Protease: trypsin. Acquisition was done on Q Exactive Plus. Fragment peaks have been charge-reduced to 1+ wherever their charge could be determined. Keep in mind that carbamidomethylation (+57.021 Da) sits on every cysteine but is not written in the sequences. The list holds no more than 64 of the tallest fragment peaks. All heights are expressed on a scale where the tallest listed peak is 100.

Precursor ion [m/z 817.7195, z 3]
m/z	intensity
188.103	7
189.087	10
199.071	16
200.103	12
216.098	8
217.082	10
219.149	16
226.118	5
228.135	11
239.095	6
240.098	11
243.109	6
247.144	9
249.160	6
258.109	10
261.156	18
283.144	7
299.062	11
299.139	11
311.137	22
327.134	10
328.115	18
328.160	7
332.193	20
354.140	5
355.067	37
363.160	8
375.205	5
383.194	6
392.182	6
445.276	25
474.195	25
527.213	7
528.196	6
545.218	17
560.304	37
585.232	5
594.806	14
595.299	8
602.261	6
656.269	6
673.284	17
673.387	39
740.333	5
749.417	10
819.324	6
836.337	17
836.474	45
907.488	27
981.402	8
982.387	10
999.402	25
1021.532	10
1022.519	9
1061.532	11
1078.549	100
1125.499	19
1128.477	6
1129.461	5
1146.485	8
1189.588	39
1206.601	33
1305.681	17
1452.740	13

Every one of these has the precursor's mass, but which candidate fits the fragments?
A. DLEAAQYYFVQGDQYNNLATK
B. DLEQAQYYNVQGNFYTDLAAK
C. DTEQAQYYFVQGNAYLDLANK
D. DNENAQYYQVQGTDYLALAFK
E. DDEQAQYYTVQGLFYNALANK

DTEQAQYYFVQGNAYLDLANK, option C. The b and y ions that match come to 0 for A, 1 for B, 17 for C, 0 for D and 3 for E.

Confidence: 99%
Assignments: 261.16 -> y2, 332.19 -> y3, 445.28 -> y4, 560.30 -> y5, 673.39 -> y6, 907.49 -> y8, 1021.53 -> y9, 1078.55 -> y10, 1206.60 -> y11, 1305.68 -> y12, 1452.74 -> y13, 217.08 -> b2, 545.22 -> b5, 673.28 -> b6, 836.34 -> b7, 999.40 -> b8, 1146.49 -> b9, 1061.53 -> y10-NH3, 1189.59 -> y11-NH3, 594.81 -> y11-H2O^2, 595.30 -> y11-NH3^2, 199.07 -> b2-H2O, 328.12 -> b3-H2O, 527.21 -> b5-H2O, 528.20 -> b5-NH3, 819.32 -> b7-NH3, 981.40 -> b8-H2O, 982.39 -> b8-NH3, 1128.48 -> b9-H2O, 1129.46 -> b9-NH3, 189.09 -> a2, 200.10 -> int QA, 219.15 -> int FV-CO, 228.14 -> int VQ, 240.10 -> int EQ-H2O, 243.11 -> int GNA, 247.14 -> int FV, 258.11 -> int EQ, 283.14 -> int YF-CO, 299.14 -> int YY-CO, 311.14 -> int YF, 327.13 -> int YY, 328.16 -> int QAQ, 375.21 -> int FVQ, 392.18 -> int YLD, 602.26 -> int QYYF